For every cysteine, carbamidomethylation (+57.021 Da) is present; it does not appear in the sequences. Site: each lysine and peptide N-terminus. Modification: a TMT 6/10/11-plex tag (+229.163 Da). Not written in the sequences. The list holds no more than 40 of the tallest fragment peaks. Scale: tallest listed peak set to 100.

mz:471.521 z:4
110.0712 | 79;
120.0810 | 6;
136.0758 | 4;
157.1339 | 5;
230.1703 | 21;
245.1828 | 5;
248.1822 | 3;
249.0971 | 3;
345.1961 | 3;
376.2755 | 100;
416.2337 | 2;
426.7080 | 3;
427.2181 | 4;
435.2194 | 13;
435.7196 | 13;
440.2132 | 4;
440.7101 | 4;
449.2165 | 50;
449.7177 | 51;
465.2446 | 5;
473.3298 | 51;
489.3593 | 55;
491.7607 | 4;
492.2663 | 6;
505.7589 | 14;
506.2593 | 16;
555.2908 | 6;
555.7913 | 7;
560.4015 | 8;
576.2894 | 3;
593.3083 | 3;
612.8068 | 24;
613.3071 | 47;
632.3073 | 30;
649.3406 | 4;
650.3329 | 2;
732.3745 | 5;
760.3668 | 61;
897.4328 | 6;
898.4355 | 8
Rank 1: DATDQHIVDVALK (confidence 99%)
Mods: only the fixed ones
Calculated monoisotopic mass: 1882.0566 Da
Intensity explained: 75%
Bond coverage: 11 of 12
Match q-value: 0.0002
Protein: Collagen alpha-2(IX) chain (COL9A2, Q14055)
Observed mass: 1882.055 Da
Matched peaks: y1 (376.28), y2 (489.36), y2 2+ (245.18), y3 (560.40), b1 (345.20), b2 (416.23), b4 (632.31), b5 (760.37), b6 (897.43), b6 2+ (449.22), b7 2+ (505.76), b8 2+ (555.29), b9 2+ (612.81), b6-H2O 2+ (440.21), a5 (732.37), internal HIVD (465.24), imm H (110.07), cleaved tag (230.17), b6 2+ iso1 (449.72), b7 2+ iso1 (506.26), b8 2+ iso1 (555.79)

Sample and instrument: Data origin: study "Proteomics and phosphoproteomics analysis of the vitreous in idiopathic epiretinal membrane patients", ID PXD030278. Species sampled: Homo sapiens. The sample: material: vitreous humor. The digesting enzyme was trypsin. Mass spectrometer: Orbitrap Exploris 480. Fragmentation method: HCD.